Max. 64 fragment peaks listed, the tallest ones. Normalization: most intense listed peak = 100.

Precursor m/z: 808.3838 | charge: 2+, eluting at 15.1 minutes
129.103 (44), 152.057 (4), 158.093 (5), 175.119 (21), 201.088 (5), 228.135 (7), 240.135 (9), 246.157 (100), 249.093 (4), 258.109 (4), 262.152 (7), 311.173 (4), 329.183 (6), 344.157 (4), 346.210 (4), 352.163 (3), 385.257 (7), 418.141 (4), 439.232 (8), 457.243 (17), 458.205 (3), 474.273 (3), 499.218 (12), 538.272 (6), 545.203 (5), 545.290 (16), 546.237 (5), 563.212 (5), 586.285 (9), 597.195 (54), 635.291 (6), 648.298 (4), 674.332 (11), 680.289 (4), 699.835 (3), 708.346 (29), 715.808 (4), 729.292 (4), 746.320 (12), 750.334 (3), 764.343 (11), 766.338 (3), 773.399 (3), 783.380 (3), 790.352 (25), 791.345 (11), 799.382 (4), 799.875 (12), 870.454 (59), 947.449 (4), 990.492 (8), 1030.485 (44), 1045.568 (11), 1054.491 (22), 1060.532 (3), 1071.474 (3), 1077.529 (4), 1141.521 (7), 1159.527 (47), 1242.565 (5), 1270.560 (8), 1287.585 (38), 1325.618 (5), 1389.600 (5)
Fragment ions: y7 870.454; y9 1159.527; y8 1030.485; y10 1287.585; y11^2 708.346; y1 175.119; b4 457.243; y4 545.290; precursor-17^2 799.875; b6 746.320; y5 674.332; b5 586.285; b4-18 439.232; y10-17 1270.560; y9-18 1141.521; y3 385.257; b3 329.183; y10-18^2 635.291; b2 201.088; y1-17 158.093; internal KQEC[Carbamidomethyl] 546.237; precursor-18^2 799.382; internal QEC[Carbamidomethyl] 418.141; b3-18 311.173; b6-17 729.292; internal QE 258.109; y11-17^2 699.835; b9 1071.474; y6 773.399
Proposed sequence: AEKQEC[Carbamidomethyl]PVEC[Carbamidomethyl]PLR
Confidence: 0.99
Modifications: carbamidomethylation on C6 and carbamidomethylation on C10 | Formula: C66H110N20O23S2 | Error: +2.2 ppm | Share of listed intensity explained: 50% | Backbone bonds with an ion: 10 of 12 | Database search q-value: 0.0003 | Protein match: Histone-lysine N-methyltransferase SETD5 (SETD5, Q9C0A6) | Location: 712-724 | Taxon: Homo sapiens

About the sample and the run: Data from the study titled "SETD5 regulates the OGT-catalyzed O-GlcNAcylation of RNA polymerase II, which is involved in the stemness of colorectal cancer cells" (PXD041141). This one is from Homo sapiens. Sample conditions: strain: HEK293T; material: cells, anti-FLAG immunoprecipitate (SETD5 gel band); genotype: Flag-SETD5 and OGT overexpression; treatment: Thiamet-G (OGA inhibitor); extract: anti-FLAG immunoprecipitation, in-gel tryptic digest. The digesting enzyme was trypsin. Spectra were acquired by HCD fragmentation; the instrument was Orbitrap Fusion Lumos.